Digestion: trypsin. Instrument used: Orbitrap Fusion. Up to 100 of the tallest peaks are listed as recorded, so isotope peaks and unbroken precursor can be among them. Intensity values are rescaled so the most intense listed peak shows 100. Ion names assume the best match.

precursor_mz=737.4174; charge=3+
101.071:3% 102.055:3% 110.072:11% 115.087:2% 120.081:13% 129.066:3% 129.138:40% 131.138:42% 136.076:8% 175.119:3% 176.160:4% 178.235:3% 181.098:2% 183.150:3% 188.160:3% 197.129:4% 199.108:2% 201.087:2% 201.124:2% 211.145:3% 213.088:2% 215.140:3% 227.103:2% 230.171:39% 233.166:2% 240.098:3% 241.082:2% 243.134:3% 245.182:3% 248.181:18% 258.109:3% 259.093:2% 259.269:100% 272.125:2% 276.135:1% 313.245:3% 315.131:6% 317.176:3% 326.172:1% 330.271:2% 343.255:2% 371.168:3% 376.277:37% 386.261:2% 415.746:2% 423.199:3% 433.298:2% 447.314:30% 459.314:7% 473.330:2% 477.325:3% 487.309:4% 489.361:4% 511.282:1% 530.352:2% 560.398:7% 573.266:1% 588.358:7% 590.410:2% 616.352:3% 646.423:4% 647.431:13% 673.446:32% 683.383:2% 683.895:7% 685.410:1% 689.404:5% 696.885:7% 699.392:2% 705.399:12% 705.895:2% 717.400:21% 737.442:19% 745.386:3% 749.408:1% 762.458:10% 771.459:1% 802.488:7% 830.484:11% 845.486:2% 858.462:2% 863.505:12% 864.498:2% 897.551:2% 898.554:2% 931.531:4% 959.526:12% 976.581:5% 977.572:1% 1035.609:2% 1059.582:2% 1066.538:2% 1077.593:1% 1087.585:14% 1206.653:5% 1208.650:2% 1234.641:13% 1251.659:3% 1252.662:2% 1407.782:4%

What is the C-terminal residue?
It is lysine (K).

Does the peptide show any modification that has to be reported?
Yes. Modification entry: a TMT 6/10/11-plex tag on K2 and a TMT 6/10/11-plex tag on K15.

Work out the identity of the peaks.
101.071 Imm-Q; 102.055 Imm-E; 120.081 Imm-F; 129.138 reporter ion; 131.138 reporter ion; 230.171 cleaved tag; 376.277 y_1; 415.746 b_5++; 447.314 y_2; 459.314 b_2; 560.398 y_3; 588.358 b_3; 616.352 internal K(tmt)EE; 647.431 y_4; 689.404 a_4; 699.392 b_4-H2O; 717.400 b_4; 762.458 y_5; 802.488 a_5; 830.484 b_5; 863.505 y_6; 931.531 a_6; 959.526 b_6; 976.581 y_7; 1087.585 b_7

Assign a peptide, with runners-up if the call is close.
- TK(tmt)EEIEQFLTDSLAK(tmt) - near certain, 99%

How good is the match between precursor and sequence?
From the calculated m/z, 737.4155, an error of +2.5 ppm follows.

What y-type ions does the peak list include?
y1, y2, y3, y4, y5, y6 and y7.